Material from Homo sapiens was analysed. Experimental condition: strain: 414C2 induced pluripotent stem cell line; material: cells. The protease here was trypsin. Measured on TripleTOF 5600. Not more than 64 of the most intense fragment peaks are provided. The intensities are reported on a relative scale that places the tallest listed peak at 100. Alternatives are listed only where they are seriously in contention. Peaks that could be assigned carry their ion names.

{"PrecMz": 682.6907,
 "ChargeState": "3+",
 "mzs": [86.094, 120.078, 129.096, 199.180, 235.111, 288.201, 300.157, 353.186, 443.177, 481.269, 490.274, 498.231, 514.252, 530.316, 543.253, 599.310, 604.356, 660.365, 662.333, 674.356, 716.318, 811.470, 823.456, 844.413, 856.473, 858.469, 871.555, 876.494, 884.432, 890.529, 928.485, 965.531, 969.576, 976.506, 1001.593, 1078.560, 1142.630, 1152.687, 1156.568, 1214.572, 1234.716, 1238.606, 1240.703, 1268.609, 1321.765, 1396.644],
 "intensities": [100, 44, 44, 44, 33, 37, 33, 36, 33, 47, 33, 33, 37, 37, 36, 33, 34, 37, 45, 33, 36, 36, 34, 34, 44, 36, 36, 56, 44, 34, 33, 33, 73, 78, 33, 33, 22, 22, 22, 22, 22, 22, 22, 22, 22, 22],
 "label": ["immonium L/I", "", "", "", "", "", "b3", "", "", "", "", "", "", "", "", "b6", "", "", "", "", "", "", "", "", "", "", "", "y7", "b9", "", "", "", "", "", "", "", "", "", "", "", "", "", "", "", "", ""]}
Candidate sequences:
- VEAPTTLGDNTAANNVRFR 60%